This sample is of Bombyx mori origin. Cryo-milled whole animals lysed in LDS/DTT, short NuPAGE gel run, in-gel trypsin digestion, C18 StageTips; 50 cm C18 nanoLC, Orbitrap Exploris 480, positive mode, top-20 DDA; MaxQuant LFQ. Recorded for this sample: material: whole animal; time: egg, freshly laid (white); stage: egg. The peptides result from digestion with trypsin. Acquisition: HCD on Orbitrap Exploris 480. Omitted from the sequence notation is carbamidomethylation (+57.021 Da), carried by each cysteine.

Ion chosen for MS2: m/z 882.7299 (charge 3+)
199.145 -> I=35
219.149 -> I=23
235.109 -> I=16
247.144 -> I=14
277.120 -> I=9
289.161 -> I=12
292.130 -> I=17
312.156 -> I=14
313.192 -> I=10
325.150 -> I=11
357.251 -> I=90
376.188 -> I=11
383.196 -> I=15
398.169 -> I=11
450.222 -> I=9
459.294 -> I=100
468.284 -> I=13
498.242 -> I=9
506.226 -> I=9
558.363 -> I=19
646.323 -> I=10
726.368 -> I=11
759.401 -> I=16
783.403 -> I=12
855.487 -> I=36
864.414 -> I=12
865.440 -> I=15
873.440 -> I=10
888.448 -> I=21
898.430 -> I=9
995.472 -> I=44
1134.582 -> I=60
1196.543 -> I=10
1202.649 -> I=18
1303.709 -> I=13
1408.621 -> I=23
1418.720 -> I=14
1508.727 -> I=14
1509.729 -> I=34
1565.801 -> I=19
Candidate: DGK[Acetyl]YDLDFKNPDSNPGDYLSSEK (20%) or [Acetyl]-DGKYDLDFKNPDSNPGDYLSSEK (15%)
The doubt is over which residue is modified.
Precursor neutral mass: 2645.168 Da
What each peak is, taking the likeliest candidate: 450.222 [y4] | 726.368 [y6] | 898.430 [y8] | 995.472 [y9] | 498.242 [y9++] | 1196.543 [y11] | 1408.621 [y13] | 506.226 [b4] | 325.150 [b3-H2O]